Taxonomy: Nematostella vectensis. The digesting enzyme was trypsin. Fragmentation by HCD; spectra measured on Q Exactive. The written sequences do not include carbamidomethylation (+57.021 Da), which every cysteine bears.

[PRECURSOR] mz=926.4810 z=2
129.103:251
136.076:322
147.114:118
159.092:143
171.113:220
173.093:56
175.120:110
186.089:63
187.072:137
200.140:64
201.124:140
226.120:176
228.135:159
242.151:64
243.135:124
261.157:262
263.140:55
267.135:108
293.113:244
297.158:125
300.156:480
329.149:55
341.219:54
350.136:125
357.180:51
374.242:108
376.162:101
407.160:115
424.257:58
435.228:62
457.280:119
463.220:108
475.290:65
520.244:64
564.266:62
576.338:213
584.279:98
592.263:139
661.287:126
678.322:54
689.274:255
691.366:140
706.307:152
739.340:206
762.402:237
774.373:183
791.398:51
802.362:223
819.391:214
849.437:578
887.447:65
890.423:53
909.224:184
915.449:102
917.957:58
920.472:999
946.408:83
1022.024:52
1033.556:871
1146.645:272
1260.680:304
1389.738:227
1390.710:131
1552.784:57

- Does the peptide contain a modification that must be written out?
  No.

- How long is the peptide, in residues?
  Number of residues: 17.

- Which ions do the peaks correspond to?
  y1 at 147.114 | y2 at 261.157 | y3 at 374.242 | y4 at 475.290 | y5 at 576.338 | y6 at 691.366 | y7 at 762.402 | y8 at 849.437 | y9 at 920.472 | y10 at 1033.556 | y11 at 1146.645 | y12 at 1260.680 | y13 at 1389.738 | y14 at 1552.784 | b2 at 171.113 | b3 at 300.156 | b4 at 463.220 | b5 at 592.263 | b6 at 706.307 | b7 at 819.391 | y1-H2O at 129.103 | y4-H2O at 457.280 | b6-NH3 at 689.274 | b7-NH3 at 802.362 | b8-NH3 at 915.449 | a4 at 435.228 | a5 at 564.266 | a7 at 791.398 | parent-NH3++ at 917.957 | int GE at 187.072 | int NL-CO at 200.140 | int NL at 228.135 | int EY at 293.113 | int NLL at 341.219 | int GEY at 350.136 | int ENL at 357.180 | int YEN at 407.160 | int YENL at 520.244 | Imm-Y at 136.076

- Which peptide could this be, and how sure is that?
  1. LGEYENLLASADTTLNK: very high, 99%